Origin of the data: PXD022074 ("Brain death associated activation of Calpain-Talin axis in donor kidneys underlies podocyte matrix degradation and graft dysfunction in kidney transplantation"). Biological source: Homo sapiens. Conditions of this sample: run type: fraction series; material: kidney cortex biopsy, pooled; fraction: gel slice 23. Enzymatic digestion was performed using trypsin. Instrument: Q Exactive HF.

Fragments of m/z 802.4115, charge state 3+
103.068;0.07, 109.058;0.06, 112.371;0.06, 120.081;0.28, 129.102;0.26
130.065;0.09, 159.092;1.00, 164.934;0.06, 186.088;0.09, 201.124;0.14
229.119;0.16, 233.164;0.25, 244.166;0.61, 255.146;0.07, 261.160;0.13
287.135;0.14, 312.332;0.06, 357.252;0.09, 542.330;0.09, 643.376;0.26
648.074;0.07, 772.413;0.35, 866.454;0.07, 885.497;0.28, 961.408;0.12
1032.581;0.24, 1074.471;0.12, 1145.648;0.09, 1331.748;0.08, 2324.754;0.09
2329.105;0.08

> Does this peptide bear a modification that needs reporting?
Yes. Modification list: carbamidomethylation on C6.

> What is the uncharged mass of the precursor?
The neutral mass is 2404.213 Da, from (m/z − 1.00728) × 3.

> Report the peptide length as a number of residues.
It has 20 residues.

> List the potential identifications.
VESEKC[+57.0215]NNLWLFLETGQLPK, 0.99

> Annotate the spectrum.
120.081 imm F
129.102 y1-H2O
159.092 imm W
186.088 internal GQ
201.124 a2
229.119 b2
233.164 internal LF-CO
244.166 y2
261.160 internal LF
287.135 internal TGQ
357.252 y3
542.330 y5
643.376 y6
772.413 y7
885.497 y8
961.408 b8
1032.581 y9
1074.471 b9
1145.648 y10
1331.748 y11

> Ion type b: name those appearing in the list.
b2, b8 and b9.

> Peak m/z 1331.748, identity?
The signal at m/z 1331.748 is annotated y11: the last 11 residues (WLFLETGQLPK), charge 1+.